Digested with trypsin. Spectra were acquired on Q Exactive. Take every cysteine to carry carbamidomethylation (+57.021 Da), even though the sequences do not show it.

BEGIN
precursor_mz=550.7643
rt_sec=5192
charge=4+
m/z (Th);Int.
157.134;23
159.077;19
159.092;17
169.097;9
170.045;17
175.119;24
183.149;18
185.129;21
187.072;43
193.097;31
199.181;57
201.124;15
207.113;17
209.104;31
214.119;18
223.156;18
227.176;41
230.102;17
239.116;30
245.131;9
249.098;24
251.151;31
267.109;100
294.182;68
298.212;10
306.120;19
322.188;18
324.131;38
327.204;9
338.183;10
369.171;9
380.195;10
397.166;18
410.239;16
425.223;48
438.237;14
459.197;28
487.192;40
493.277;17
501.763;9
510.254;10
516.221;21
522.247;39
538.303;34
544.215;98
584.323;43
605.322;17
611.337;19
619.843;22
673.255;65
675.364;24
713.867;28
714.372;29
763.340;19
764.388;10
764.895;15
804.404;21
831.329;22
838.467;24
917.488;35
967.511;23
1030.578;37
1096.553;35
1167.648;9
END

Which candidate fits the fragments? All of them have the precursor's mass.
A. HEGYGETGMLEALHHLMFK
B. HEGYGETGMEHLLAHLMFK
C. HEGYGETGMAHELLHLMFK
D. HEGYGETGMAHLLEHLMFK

Answer: D
Ion matches (b and y): 15 for A, 15 for B, 18 for C and 20 for D.

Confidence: secure
Assignments: 294.182 (y2+), 425.223 (y3+), 538.303 (y4+), 675.364 (y5+), 338.183 (y5++), 804.404 (y6+), 917.488 (y7+), 1030.578 (y8+), 1167.648 (y9+), 584.323 (y9++), 619.843 (y10++), 713.867 (y12++), 764.388 (y13++), 267.109 (b2+), 324.131 (b3+), 487.192 (b4+), 544.215 (b5+), 673.255 (b6+), 831.329 (b8+), 763.340 (b14++), 611.337 (y10-NH3++), 249.098 (b2-H2O+), 306.120 (b3-H2O+), 239.116 (a2+), 459.197 (a4+), 516.221 (a5+), 159.077 (internal TG), 187.072 (internal EG), 209.104 (internal AH), 223.156 (internal HL-CO), 245.131 (internal LM), 251.151 (internal HL), 322.188 (internal AHL), 380.195 (internal LEH), 397.166 (internal GMAH), 493.277 (internal HLLE), 714.372 (y12++ 13C), 764.895 (y13++ 13C)
Apparently also in the isolation window: LLAAAIEEGAVHLWR/3 at m/z 550.31, with 175.119 (y1+), 227.176 (b2+), 298.212 (b3+), 838.467 (y7+), 967.511 (y8+), 1096.553 (y9+)